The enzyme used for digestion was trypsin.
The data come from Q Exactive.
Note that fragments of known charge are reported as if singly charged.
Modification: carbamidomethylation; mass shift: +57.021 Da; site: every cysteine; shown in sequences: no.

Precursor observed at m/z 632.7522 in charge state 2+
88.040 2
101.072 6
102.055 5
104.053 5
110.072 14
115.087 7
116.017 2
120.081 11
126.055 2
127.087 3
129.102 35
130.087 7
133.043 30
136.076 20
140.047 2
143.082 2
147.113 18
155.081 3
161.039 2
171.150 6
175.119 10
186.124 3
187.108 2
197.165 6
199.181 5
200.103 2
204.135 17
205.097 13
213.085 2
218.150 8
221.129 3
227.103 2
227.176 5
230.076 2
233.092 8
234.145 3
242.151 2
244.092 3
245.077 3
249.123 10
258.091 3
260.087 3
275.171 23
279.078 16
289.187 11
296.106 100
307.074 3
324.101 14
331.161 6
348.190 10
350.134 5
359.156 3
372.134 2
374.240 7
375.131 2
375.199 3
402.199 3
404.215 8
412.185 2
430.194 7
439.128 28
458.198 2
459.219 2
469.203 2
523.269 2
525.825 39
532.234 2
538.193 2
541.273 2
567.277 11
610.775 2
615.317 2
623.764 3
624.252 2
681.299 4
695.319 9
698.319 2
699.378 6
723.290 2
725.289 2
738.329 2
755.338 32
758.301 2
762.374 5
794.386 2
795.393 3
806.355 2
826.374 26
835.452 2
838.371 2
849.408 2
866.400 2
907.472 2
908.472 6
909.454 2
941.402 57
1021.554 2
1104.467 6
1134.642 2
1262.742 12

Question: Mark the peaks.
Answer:
* 296.106 = a2
* 941.402 = y9
* 129.102 = y1-18
* 755.338 = y7
* 133.043 = a1
* 439.128 = b3
* 826.374 = y8
* 136.076 = imm Y
* 147.113 = y1
* 324.101 = b2
* 289.187 = y3
* 567.277 = y5
* 404.215 = y4
* 218.150 = y2
* 130.087 = y1-17
* 115.087 = internal AA-28
* 1104.467 = y10
* 350.134 = internal YDA
* 104.053 = imm M
* 244.092 = internal DAG
* 375.131 = internal DAGM
* 143.082 = internal AA
* 698.319 = y6
* 88.040 = imm D

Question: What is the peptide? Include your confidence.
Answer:
  CYDAGMYDAAK (0.99)

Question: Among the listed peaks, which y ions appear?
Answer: y1, y2, y3, y4, y5, y6, y7, y8, y9 and y10.

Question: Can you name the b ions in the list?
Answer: b2 and b3.